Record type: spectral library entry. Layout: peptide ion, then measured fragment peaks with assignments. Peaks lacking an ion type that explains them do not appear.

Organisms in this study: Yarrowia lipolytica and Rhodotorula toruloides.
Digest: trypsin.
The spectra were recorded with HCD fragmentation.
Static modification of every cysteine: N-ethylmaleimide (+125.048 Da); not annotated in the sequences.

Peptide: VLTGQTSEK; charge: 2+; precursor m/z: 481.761
    750.361  100 y7
    185.164  47 a2
    213.159  18 b2
    472.755  17 parent-H2O++
    649.314  15 y6
    863.444  13 y8
    423.221  10 y8-H2O++
    464.234  6 y4
    732.351  5 y7-H2O
    845.432  4 y8-H2O
    363.185  4 y3
    375.683  4 y7++
    366.679  3 y7-H2O++
    215.139  2 int LT
    287.134  2 int TGQ
    129.101  1 y1-H2O
    432.230  1 y8++
    147.112  1 y1
    592.297  1 y5
    314.205  1 b3
Est. probability: 99%

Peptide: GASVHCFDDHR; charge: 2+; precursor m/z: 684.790
    312.178  100 y2
    917.371  67 y6
    1057.416  49 b9
    1054.428  43 y7
    175.118  40 y1
    110.070  39 Imm-H
    527.710  36 y7++
    452.231  18 b5
    675.791  17 parent-H2O++
    129.066  13 b2
Est. probability: 99%